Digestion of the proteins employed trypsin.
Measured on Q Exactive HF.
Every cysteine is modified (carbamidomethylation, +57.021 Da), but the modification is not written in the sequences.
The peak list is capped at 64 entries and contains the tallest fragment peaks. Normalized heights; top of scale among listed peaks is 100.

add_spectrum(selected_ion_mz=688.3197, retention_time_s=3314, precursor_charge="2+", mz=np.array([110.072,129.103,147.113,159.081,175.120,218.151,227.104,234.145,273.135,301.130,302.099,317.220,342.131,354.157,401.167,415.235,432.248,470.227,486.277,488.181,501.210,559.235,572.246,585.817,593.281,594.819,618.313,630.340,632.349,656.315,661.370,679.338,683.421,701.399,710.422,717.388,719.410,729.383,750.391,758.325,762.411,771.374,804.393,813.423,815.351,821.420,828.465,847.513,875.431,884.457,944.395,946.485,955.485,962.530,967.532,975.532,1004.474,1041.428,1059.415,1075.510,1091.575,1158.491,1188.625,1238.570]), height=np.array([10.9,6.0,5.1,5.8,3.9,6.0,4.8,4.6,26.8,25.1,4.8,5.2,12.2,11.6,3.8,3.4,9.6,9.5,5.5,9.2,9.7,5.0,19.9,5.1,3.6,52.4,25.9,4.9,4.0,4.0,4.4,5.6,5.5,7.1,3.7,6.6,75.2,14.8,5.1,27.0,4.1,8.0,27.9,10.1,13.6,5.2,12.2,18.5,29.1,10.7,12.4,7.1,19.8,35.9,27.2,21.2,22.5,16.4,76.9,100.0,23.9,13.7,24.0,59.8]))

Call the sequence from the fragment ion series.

The precursor ion at m/z 688.3197 carries charge 2+, so its neutral mass is 1374.625 Da.

y ladder (C-terminus first), start = water + proton (19.018):
y1 147.113: +128.095 = K
y2 218.151: +71.038 = A
y3 317.220: +99.069 = V
y4 432.248: +115.028 = D
y ion 618.313: +186.065 = a gap, perhaps W, or A + D, or E + G
y ion 804.393: +186.080 = W
y ion 875.431: +71.038 = A
y ion 1004.474: +129.043 = E
y ion 1075.510: +71.036 = A
y ion 1238.570: +163.060 = Y
Taking the last y ion from MH+ leaves 137.06 = H

Reading the b ions from the N-terminus, with a proton (1.007) as the start:
b2 301.130: +300.123 = a gap, perhaps H + Y, or N + W
b4 501.210: +200.080 = a gap, perhaps A + E
b5 572.246: +71.036 = A
b6 758.325: +186.079 = W
b7 815.351: +57.026 = G
b8 944.395: +129.044 = E
b9 1059.415: +115.020 = D
b10 1158.491: +99.076 = V
Remainder from the last b ion to MH+ minus water: 199.13 = a gap, perhaps A + K

HYAEAWGEDVAK, calculated mass 1374.620 Da, is the peptide that was matched.

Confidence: secure
Matched peaks:
- 1075.510: y10
- 1059.415: b9
- 1238.570: y11
- 875.431: y8
- 804.393: y7
- 758.325: b6
- 273.135: a2
- 618.313: y6
- 301.130: b2
- 1004.474: y9
- 572.246: b5
- 1158.491: b10
- 815.351: b7
- 944.395: b8
- 354.157: b3-H2O
- 110.072: immonium H
- 501.210: b4
- 432.248: y4
- 488.181: int. WGED
- 129.103: y1-H2O
- 218.151: y2
- 317.220: y3
- 147.113: y1
- 302.099: int. GED
- 401.167: int. GEDV
Looks chimeric with: DAPEDKPGFLASK, 2+, precursor 687.85. Ions: y2 234.145, y7 719.410, y8 847.513, y9 962.530, y10 1091.575, y11 1188.625